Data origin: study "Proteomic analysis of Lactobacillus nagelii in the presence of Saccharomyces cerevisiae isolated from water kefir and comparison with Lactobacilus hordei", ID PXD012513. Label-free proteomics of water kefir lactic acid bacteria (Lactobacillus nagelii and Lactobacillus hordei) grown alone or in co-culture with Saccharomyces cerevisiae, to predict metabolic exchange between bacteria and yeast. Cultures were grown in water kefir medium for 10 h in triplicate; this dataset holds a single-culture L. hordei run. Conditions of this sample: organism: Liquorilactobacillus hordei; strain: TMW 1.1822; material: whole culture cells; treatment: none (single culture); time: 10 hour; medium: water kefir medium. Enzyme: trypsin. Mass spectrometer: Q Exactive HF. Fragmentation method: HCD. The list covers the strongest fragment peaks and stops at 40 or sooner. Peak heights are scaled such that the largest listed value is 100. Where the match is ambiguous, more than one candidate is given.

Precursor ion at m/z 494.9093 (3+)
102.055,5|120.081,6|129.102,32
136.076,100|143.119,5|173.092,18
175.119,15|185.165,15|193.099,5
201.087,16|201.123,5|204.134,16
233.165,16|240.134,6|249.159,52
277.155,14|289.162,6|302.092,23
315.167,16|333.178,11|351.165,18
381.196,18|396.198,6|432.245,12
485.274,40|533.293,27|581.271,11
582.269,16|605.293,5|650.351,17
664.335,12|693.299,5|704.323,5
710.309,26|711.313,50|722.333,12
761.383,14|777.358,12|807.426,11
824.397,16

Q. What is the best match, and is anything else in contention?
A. AEEKTYPMTVEGK
Probability correct: 99%

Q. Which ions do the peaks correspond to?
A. 102.055: imm. E | 129.102: y1-H2O | 136.076: imm. Y | 173.092: a2 | 201.087: b2 | 204.134: y2 | 315.167: y3-H2O | 333.178: y3 | 381.196: y7++ | 432.245: y4 | 533.293: y5 | 664.335: y6 | 704.323: b6-H2O | 722.333: b6 | 761.383: y7

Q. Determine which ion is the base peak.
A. m/z 136.076 is assigned as imm. Y, that is, the immonium ion of tyrosine.

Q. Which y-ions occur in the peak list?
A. y2, y3, y4, y5, y6 and y7.